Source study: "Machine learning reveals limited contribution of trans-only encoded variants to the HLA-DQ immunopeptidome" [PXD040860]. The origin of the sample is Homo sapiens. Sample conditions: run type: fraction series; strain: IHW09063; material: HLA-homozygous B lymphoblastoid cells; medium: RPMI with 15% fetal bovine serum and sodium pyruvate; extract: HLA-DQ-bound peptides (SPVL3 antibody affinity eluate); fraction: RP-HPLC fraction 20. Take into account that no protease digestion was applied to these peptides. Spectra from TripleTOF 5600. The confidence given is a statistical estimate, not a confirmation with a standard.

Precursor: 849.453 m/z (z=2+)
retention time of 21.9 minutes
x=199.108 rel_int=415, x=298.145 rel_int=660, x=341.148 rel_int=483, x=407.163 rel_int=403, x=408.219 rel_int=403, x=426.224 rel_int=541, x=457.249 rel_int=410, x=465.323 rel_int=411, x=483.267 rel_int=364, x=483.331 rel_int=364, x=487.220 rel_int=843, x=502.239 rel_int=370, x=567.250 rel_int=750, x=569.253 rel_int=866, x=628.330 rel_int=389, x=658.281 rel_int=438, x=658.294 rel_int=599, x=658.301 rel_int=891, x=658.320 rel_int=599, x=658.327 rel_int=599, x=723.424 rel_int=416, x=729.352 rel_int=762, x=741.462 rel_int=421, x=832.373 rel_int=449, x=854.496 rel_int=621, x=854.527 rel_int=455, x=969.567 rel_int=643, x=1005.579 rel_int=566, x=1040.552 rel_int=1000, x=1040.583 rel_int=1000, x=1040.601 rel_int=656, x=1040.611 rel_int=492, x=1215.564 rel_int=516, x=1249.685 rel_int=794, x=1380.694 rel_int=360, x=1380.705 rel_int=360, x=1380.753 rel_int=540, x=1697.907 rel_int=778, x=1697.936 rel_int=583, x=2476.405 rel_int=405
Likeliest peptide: KQLISGNLDAPEGGLDA
Certainty: probable, 90%
Modified residues: none | Formula: C72H120N20O27 | Calculated monoisotopic mass: 1696.8632 Da | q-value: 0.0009 | Protein: Integrin beta-2 (ITGB2, P05107) | Position in protein: 223-239 | Order not fixed by the main ion series: K1-I4, S5-L8, P11-G14, L15-A17
Annotated peaks:
mz,ion
658.301,y7
729.352,y8 +A
1215.564,y13
483.331,b4
854.496,b8
969.567,b9 +D
1040.583,b10 +A
1380.705,b14
465.323,b4-H2O
723.424,b7-H2O
1249.685,b12-NH3
298.145,internal APE
341.148,internal PEGG
569.253,internal PEGGLD